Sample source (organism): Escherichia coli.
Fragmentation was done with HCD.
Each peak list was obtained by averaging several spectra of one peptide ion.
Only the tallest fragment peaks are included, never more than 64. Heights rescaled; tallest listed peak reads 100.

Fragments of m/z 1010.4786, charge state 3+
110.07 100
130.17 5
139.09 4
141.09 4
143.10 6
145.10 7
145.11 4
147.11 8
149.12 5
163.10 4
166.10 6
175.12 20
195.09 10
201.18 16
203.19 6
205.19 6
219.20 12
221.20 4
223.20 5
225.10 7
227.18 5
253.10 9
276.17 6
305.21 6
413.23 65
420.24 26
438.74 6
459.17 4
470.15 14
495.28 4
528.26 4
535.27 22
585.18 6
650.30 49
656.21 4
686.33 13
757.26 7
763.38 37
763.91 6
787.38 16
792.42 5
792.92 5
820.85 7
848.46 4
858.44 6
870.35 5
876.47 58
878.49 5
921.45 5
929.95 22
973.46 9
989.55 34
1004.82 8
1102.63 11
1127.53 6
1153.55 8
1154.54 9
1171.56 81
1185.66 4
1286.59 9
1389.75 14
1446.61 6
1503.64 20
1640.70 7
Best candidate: [+304.2054]-DDDILILTADHGC[+57.0215]DPTWTGTDHTR (high, 99%)
Elemental formula: C121[13C]7H197N36[15N]O46S
Protein: Phosphopentomutase (deoB, P0A6K6)
Residues: 338-361
Labelled peaks: y1 +R = 175.12 | y2 +T = 276.17 | y3 +H = 413.23 | y4 +D = 528.26 | y6 +GT = 686.33 | y7 +T = 787.38 | y8 +W = 973.46 | y10 +PT = 1171.56 | y11 +D = 1286.59 | y12 +C[+57.0215] = 1446.61 | y13 +G = 1503.64 | y14 +H = 1640.70 | y14++ = 820.85 | b1 +[+304.2054]-D = 420.24 | b2 +D = 535.27 | b3 +D = 650.30 | b4 +I = 763.38 | b5 +L = 876.47 | b6 +I = 989.55 | b7 +L = 1102.63 | b10 +TAD = 1389.75 | b11++ +H = 763.91 | b12++ +G = 792.42 | b14++ +C[+57.0215]D = 929.95 | y10-H2O = 1153.55 | y10-NH3 = 1154.54 | b8-H2O = 1185.66 | a5 = 848.46 | prec-NH3+++ = 1004.82 | internal-HG = 195.09 | internal-DH-CO = 225.10 | internal-IL = 227.18 | internal-DH = 253.10 | internal-DHGC[+57.0215] = 470.15 | immonium H = 110.07 | intact tag = 305.21 | b12++ 13C = 792.92